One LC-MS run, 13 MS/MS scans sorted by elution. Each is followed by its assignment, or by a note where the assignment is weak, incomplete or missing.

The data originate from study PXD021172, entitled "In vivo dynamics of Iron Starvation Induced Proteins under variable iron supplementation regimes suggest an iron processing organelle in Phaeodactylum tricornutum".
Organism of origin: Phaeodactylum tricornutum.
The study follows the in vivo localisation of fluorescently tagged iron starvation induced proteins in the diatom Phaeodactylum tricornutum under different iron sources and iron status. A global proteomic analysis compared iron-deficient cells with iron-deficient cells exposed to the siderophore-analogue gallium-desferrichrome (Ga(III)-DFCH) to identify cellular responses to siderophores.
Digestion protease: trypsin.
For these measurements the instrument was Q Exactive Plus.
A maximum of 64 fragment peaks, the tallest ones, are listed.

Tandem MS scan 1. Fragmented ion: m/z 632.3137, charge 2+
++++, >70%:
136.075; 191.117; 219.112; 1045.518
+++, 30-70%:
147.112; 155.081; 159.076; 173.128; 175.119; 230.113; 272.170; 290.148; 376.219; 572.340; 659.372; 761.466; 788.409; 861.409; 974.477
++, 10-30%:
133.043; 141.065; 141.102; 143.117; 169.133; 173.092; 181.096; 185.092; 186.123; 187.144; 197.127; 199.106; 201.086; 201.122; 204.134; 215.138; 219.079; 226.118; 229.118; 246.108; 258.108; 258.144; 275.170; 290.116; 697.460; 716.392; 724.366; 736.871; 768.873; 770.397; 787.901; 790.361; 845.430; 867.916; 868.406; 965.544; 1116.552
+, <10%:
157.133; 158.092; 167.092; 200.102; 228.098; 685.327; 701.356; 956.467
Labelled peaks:
- y(1), 147.112
- a(2), 191.117
- b(2), 219.112
- y(2)-NH3, 258.144
- y(2), 275.170
- b(3), 290.148
- y(3), 376.219
- y(5), 572.340
- y(6), 659.372
- y(7)-H2O, 770.397
- y(7), 788.409
- y(8)-H2O, 956.467
- y(8), 974.477
- y(9), 1045.518
- y(10), 1116.552
Leading candidate: FAAE[+57.0215]ESPVTQK
ID confidence: 0.65
Other contenders: FAAEE[+57.0215]SPVTQK, probability 0.10; none of these, probability 0.25
The fragments leave the site open.

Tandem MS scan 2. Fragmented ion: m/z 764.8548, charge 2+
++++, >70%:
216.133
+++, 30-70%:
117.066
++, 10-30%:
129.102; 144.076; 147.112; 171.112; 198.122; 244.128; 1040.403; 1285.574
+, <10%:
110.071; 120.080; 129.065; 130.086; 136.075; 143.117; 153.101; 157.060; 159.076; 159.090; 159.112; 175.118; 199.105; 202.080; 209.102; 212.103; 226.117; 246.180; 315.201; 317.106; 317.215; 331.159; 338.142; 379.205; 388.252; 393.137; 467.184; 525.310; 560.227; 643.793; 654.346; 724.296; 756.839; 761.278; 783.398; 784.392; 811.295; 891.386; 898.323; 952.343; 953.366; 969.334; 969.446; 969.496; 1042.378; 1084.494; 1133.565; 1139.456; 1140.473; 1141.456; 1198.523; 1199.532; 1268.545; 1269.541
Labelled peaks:
- Imm-H, 110.071
- a(1), 117.066
- y(1)-H2O, 129.102
- y(1)-NH3, 130.086
- int(AV-CO), 143.117
- y(1), 147.112
- Imm-W, 159.090
- int(AV), 171.112
- int(SN), 202.080
- int(HA), 209.102
- a(2), 216.133
- b(2)-H2O, 226.117
- b(2), 244.128
- y(2), 246.180
- int(SND), 317.106
- y(3), 317.215
- b(3), 331.159
- int(EHA), 338.142
- int(HAAV), 379.205
- y(4), 388.252
- int(EEHA), 467.184
- y(5), 525.310
- b(5), 560.227
- y(6), 654.346
- y(7), 783.398
- y(9), 1084.494
- b(9), 1141.456
- y(11)-NH3, 1268.545
- y(11), 1285.574
Leading candidate: [+57.0215]-SVSNDWEEHAAVK
ID confidence: 0.70
Other contenders: none of these, probability 0.30

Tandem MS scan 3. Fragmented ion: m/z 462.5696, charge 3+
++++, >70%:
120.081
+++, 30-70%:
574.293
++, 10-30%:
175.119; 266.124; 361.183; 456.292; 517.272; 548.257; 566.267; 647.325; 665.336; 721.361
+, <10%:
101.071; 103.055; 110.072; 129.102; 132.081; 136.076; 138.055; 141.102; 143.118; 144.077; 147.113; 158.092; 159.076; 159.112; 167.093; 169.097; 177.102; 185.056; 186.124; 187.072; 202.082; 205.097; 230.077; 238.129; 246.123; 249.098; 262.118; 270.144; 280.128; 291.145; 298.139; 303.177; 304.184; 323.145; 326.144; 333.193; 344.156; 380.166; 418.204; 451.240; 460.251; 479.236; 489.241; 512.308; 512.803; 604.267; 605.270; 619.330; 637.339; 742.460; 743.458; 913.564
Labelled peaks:
- a(1), 101.071
- Imm-H, 110.072
- Imm-F, 120.081
- y(1)-NH3, 158.092
- int(GE-CO), 159.076
- y(1), 175.119
- int(FG-CO), 177.102
- int(GE), 187.072
- int(FG), 205.097
- a(2), 238.129
- int(FGG), 262.118
- b(2), 266.124
- b(3), 323.145
- y(3)-NH3, 344.156
- y(3), 361.183
- b(4), 380.166
- a(5), 451.240
- y(4), 460.251
- b(5), 479.236
- y(5), 517.272
- b(6)-H2O, 548.257
- b(6), 566.267
- y(6), 574.293
- a(7), 637.339
- b(7)-H2O, 647.325
- b(7), 665.336
- y(7), 721.361
Leading candidate: [+57.0215]-AHGGVSVFGGVGER
ID confidence: 0.35
Other contenders: AH[+57.0215]GGVSVFGGVGER, probability 0.35; none of these, probability 0.30
The fragments leave the site open.

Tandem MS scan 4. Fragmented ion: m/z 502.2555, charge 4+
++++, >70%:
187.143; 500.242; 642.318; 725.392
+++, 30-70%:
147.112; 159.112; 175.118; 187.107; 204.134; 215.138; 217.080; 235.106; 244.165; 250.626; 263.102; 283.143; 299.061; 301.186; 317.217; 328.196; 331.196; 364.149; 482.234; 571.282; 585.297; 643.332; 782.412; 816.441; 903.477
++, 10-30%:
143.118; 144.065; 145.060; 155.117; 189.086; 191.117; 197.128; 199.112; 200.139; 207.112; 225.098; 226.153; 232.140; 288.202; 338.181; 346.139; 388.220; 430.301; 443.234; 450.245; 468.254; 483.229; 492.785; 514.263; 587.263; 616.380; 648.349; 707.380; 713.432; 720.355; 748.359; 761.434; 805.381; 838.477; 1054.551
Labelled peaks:
- y(1), 147.112
- b(2), 200.139
- y(2)-H2O, 226.153
- y(2), 244.165
- b(4)++, 250.626
- b(3), 328.196
- y(3), 331.196
- int(TVH), 338.181
- int(FDT-H2O), 346.139
- int(FDT), 364.149
- y(4)-H2O, 450.245
- y(4), 468.254
- b(4)-H2O, 482.234
- b(4), 500.242
- b(5), 571.282
- b(6), 642.318
- y(7)-H2O, 707.380
- y(7), 725.392
- b(7), 805.381
- y(8), 838.477
- y(10), 1054.551
Leading candidate: KAQD[+57.0215]AAYFDTLGTVHSPK
ID confidence: 0.50
Other contenders: [+57.0215]-KAQDAAYFDTLGTVHSPK, probability 0.25; none of these, probability 0.25
The fragments leave the site open.

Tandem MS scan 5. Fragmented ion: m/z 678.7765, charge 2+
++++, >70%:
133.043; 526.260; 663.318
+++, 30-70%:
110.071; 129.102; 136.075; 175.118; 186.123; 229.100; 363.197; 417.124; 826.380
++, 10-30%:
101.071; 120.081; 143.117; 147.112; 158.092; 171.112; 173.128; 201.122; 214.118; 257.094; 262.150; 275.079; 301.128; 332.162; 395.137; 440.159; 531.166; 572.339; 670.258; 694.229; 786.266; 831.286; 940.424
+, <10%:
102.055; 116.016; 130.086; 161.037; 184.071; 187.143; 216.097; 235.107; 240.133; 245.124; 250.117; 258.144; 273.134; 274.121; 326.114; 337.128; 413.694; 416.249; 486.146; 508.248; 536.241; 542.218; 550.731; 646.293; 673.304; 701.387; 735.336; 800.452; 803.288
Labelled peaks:
- Imm-H, 110.071
- a(1), 116.016
- Imm-C(cam), 133.043
- Imm-Y, 136.075
- y(1)-NH3, 158.092
- y(1), 175.118
- a(2), 229.100
- y(2)-NH3, 245.124
- b(2), 257.094
- y(2), 262.150
- int(YH-CO), 273.134
- int(LC[+57.0215]), 274.121
- int(C[+57.0215]N), 275.079
- int(YH), 301.128
- y(5)++, 332.162
- y(3), 363.197
- y(6)++, 413.694
- b(3), 417.124
- y(4)-H2O, 508.248
- y(4), 526.260
- b(4), 531.166
- y(8)-NH3++, 542.218
- y(8)++, 550.731
- y(5)-NH3, 646.293
- y(5), 663.318
- p-NH3++, 670.258
- b(5), 694.229
- a(6), 803.288
- y(6), 826.380
- b(6), 831.286
- y(7), 940.424
Leading candidate: C[+39.9949]LC[+57.0215]NYHYTSR
ID confidence: 0.75
Other contenders: none of these, probability 0.25

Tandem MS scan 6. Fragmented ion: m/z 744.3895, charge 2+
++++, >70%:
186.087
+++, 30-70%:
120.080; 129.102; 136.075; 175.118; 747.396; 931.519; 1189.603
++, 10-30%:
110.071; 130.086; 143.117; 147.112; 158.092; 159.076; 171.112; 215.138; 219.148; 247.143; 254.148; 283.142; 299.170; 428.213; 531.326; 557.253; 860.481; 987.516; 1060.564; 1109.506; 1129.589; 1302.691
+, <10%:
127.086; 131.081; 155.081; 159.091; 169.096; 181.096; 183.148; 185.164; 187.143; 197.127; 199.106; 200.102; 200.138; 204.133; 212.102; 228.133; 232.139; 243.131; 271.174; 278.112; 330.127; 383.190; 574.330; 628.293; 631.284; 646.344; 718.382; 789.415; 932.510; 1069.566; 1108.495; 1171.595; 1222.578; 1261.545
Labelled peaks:
- int(GI-CO), 143.117
- a(2), 158.092
- int(GI), 171.112
- y(1), 175.118
- b(2), 186.087
- int(IT-CO), 187.143
- int(IT-H2O), 197.127
- int(IT), 215.138
- int(IE), 243.131
- a(3), 271.174
- b(3), 299.170
- int(EEA), 330.127
- b(4), 428.213
- y(4), 531.326
- b(5), 557.253
- b(6), 628.293
- y(5), 646.344
- y(6), 747.396
- y(7), 860.481
- y(8), 931.519
- y(9), 1060.564
- y(10)-H2O, 1171.595
- y(10), 1189.603
- y(11), 1302.691
Leading candidate: [+57.0215]-AGIEEAITDLKDR
ID confidence: 0.70
Other contenders: none of these, probability 0.30

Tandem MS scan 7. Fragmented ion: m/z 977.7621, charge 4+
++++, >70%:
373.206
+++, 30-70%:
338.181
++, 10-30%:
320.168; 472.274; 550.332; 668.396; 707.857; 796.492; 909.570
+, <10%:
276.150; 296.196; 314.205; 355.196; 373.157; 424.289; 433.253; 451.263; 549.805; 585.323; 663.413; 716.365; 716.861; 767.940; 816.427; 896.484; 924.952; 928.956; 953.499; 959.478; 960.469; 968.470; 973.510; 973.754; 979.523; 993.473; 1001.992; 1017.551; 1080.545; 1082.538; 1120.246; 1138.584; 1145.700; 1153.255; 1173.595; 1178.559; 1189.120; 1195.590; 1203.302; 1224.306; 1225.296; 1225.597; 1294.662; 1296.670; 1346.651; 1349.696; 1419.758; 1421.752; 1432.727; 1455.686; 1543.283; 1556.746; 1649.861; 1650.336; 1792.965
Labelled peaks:
- y(2), 276.150
- int(PVV), 296.196
- int(TIV), 314.205
- b(3)-H2O, 320.168
- b(3), 338.181
- y(3)-H2O, 355.196
- y(3), 373.206
- int(KPVV), 424.289
- b(4)-H2O, 433.253
- b(4), 451.263
- y(4), 472.274
- b(10)-H2O++, 549.805
- b(5), 550.332
- b(11)-H2O++, 585.323
- b(6), 663.413
- y(6), 668.396
- b(13)-NH3++, 707.857
- b(13)++, 716.365
- b(13)++ M+1, 716.861
- y(13)++, 767.940
- y(7), 796.492
- b(15)++, 816.427
- y(16)++, 896.484
- y(8), 909.570
- b(17)-H2O++, 928.956
- b(18)-NH3++, 993.473
- b(18)++, 1001.992
- b(29)+++, 1080.545
- y(20)++, 1138.584
- y(10), 1145.700
- b(22)-NH3++, 1178.559
- y(21)++, 1189.120
- y(33)+++, 1224.306
Leading candidate: VHTIVISTQHAEDVTNEQIAADLM[+15.9949]EHVIKPVVPEK as its M+1 isotope
ID confidence: 0.90
Protein's organism: Phaeodactylum tricornutum | Order taken from the database: V1-H2, S7-D13, N16-Q18, A20-D22, L23-E25, H26-V27, P30-V31, E34-K35

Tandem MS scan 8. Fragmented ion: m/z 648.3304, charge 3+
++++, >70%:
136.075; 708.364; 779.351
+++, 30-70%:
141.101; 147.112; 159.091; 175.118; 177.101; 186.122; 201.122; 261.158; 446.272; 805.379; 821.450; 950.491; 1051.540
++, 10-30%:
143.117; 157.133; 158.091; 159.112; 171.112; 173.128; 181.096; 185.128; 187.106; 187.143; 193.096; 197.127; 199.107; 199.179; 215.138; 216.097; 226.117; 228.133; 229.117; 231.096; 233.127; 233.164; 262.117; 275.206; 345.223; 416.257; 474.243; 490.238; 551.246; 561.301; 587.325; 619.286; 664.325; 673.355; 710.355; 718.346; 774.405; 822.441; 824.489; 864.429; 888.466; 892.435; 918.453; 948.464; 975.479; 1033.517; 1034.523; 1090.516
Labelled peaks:
- Imm-Y, 136.075
- y(1), 147.112
- b(1), 186.122
- y(2), 275.206
- y(4), 446.272
- b(4), 551.246
- y(5), 561.301
- b(5), 664.325
- y(6), 708.364
- b(6), 779.351
- y(7), 821.450
- b(7), 892.435
- y(8), 950.491
- b(8)-H2O, 975.479
- y(9)-H2O, 1033.517
- y(9)-NH3, 1034.523
- y(9), 1051.540
Leading candidate: [+57.0215]-KSYDLDITEIFDGNKK
ID confidence: 0.40
Other contenders: KSYD[+57.0215]LDITEIFDGNKK, probability 0.20; K[+57.0215]SYDLDITEIFDGNKK, probability 0.10; none of these, probability 0.30
The fragments leave the site open.

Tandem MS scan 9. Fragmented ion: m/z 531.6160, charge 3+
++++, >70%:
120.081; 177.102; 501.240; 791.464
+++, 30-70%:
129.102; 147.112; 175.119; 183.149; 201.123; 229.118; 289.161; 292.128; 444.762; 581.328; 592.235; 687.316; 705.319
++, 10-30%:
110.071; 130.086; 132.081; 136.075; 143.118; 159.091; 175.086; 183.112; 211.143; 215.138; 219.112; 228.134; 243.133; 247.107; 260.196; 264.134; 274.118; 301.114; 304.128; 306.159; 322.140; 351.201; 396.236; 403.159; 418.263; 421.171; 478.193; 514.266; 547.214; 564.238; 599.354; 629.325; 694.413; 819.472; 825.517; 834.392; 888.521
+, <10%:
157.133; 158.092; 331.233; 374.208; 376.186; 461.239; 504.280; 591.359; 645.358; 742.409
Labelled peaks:
- Imm-F, 120.081
- y(1)-H2O, 129.102
- y(1)-NH3, 130.086
- Imm-Y, 136.075
- y(1), 147.112
- a(1), 177.102
- int(LP-CO), 183.149
- y(4)-NH3++, 201.123
- int(LP), 211.143
- int(NL), 228.134
- y(2), 260.196
- a(2), 264.134
- b(2)-H2O, 274.118
- b(2), 292.128
- int(EGN), 301.114
- int(YSA-H2O), 304.128
- int(YSA), 322.140
- y(3), 331.233
- int(PIY), 374.208
- y(7)++, 396.236
- b(3)-H2O, 403.159
- y(4), 418.263
- b(3), 421.171
- y(8)++, 444.762
- int(PIYS), 461.239
- b(4), 478.193
- a(5), 564.238
- y(5), 581.328
- b(5), 592.235
- int(PPIYSA), 629.325
- int(PIYSAI), 645.358
- y(6), 694.413
- b(6), 705.319
- y(7), 791.464
- y(8), 888.521
Leading candidate: [+57.0215]-FSEGNLPPIYSAIK
ID confidence: 0.75
Other contenders: none of these, probability 0.25

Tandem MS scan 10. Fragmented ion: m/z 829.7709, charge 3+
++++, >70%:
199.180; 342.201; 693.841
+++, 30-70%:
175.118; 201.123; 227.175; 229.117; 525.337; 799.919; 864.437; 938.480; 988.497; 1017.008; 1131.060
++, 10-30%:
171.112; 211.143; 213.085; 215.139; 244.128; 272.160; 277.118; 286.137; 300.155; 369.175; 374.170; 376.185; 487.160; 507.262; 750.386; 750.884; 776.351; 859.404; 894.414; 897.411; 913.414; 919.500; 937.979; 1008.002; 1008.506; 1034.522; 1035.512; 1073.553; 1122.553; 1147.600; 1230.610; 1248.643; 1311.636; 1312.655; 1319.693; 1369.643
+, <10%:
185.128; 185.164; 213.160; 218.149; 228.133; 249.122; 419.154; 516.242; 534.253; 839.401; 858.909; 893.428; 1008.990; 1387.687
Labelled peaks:
- int(LG), 171.112
- y(1), 175.118
- int(VI-CO), 185.164
- a(2), 199.180
- int(ID-CO), 201.123
- int(IP), 211.143
- int(VI), 213.160
- b(2), 227.175
- int(ID), 229.117
- int(TF), 249.122
- int(LGT), 272.160
- int(FE), 277.118
- y(4)-H2O++, 300.155
- b(3), 342.201
- int(PFE), 374.170
- int(FEV), 376.185
- y(8)++, 507.262
- y(11)++, 693.841
- y(12)++, 750.386
- y(12)++ M+1, 750.884
- y(13)++, 799.919
- y(14)++, 864.437
- y(7)-NH3, 897.411
- y(15)++, 937.979
- y(15)++ M+1, 938.480
- y(16)++, 988.497
- y(17)-H2O++, 1008.002
- y(17)-NH3++, 1008.506
- y(17)++, 1017.008
- y(18)++, 1073.553
- y(19)-NH3++, 1122.553
- y(19)++, 1131.060
- y(11)-NH3, 1369.643
Leading candidate: LIDLGTFEVIPFEVPAED[+57.0215]RNR
ID confidence: 0.35
Other contenders: LIDLGTFEVIPFEVPAE[+57.0215]DRNR, probability 0.35; none of these, probability 0.30
The fragments leave the site open.

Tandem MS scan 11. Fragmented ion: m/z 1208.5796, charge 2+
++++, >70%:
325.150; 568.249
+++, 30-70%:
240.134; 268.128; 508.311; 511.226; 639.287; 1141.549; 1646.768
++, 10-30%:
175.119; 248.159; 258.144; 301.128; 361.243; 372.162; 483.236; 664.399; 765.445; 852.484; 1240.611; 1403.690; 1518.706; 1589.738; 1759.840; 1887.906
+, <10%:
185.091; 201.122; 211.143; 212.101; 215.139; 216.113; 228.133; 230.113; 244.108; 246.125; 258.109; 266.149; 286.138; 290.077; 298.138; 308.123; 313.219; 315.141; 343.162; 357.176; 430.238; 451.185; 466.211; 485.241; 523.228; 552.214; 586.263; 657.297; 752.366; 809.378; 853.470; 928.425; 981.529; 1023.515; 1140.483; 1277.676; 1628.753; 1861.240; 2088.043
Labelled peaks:
- int(LT), 215.139
- int(GW-CO), 216.113
- int(GW), 244.108
- y(2), 248.159
- a(2), 258.144
- b(2)-H2O, 268.128
- b(2), 286.138
- int(C[+57.0215]E), 290.077
- int(GWG), 301.128
- int(WGA), 315.141
- b(3)-H2O, 325.150
- b(3), 343.162
- int(LGAD), 357.176
- y(3), 361.243
- int(GWGA), 372.162
- y(4), 508.311
- b(4)-H2O, 511.226
- b(5)-H2O, 568.249
- b(5), 586.263
- b(6)-H2O, 639.287
- b(6), 657.297
- y(6), 664.399
- b(7)-H2O, 752.366
- y(7), 765.445
- y(8), 852.484
- y(9), 981.529
- y(10), 1141.549
- y(11), 1240.611
- y(12), 1403.690
- y(13), 1518.706
- y(14), 1589.738
- y(15)-H2O, 1628.753
- y(15), 1646.768
- y(16), 1759.840
- y(18), 1887.906
Leading candidate: E[+57.0215]VGWGALGADYVC[+57.0215]ESTGVFLTK
ID confidence: 0.65
Other contenders: none of these, probability 0.35

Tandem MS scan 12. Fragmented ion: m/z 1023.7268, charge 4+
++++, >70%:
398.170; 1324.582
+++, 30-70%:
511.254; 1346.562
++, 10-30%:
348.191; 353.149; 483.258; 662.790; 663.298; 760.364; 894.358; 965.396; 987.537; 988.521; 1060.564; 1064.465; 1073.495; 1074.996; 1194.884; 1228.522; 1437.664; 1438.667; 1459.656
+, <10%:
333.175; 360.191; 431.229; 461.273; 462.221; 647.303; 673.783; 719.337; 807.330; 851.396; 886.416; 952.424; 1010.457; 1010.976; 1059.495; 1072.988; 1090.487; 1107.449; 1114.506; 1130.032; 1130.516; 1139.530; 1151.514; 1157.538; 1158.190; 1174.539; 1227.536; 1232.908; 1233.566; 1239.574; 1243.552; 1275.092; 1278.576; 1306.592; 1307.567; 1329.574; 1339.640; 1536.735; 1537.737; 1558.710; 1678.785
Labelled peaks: none made
Leading candidate: not identified

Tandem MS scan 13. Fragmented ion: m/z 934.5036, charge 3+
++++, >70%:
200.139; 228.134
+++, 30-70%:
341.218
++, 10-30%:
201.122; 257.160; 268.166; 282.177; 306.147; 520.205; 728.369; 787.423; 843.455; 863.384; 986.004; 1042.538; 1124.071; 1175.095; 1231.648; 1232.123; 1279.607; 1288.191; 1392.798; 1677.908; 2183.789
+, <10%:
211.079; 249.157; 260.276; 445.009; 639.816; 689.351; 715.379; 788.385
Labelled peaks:
- a(2), 200.139
- b(2), 228.134
- b(3), 341.218
- y(7), 843.455
- y(16)++, 986.004
- y(17)++, 1042.538
- y(18)++, 1124.071
Leading candidate: NLILTYIEETQEEILRPLTQAE[+57.0215]K
ID confidence: 0.30
Other contenders: none of these, probability 0.70